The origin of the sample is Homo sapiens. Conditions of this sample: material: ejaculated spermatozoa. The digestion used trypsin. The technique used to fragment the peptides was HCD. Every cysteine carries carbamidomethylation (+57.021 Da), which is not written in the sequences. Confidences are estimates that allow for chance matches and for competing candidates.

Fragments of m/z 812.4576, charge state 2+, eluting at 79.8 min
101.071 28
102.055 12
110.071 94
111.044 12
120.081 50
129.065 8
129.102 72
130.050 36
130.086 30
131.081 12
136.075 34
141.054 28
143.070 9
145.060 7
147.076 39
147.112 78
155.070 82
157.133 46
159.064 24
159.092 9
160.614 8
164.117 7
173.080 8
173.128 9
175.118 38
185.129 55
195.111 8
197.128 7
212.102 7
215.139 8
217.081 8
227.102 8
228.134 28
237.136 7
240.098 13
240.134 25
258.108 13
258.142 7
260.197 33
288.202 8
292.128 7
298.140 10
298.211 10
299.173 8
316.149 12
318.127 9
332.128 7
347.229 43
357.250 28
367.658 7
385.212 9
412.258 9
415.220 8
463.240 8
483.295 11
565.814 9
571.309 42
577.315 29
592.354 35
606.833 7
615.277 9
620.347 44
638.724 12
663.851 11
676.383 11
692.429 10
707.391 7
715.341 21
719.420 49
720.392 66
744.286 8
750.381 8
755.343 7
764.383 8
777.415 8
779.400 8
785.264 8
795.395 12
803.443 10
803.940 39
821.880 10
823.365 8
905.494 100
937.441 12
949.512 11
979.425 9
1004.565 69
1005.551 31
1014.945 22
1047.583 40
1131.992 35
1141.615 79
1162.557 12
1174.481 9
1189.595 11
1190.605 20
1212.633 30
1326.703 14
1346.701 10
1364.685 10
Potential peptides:
1. ALLNAHVTQVTESLK (confident, 99%)
Elemental formula: C71H122N20O23; Precursor error: +0.9 ppm; Cleavages seen: 11 of 14; Measured neutral mass: 1622.901 Da; Order not shown by the fragments: A1-L2, T8-Q9, T11-E12
Matched peaks: imm(Q) = 101.071, imm(E) = 102.055, imm(H) = 110.071, y1-H2O = 129.102, y1-NH3 = 130.086, y1 = 147.112, a2 = 157.133, b2 = 185.129, ES internal = 217.081, LN internal = 228.134, HV internal = 237.136, y2 = 260.197, b3 = 298.211, LNA internal = 299.173, TES internal = 318.127, y3 = 347.229, b4 = 412.258, b5 = 483.295, b11-H2O 2+ = 565.814, y10 2+ = 571.309, y5 = 577.315, a6 = 592.354, y11 2+ = 606.833, b6 = 620.347, y12 2+ = 663.851, y6 = 676.383, b7 = 719.420, y13 2+ = 720.392, precursor-H2O 2+ = 803.443, precursor-NH3 2+ = 803.940, y8 = 905.494, y9 = 1004.565, b10 = 1047.583, y10 = 1141.615, y12 = 1326.703, b13-H2O = 1346.701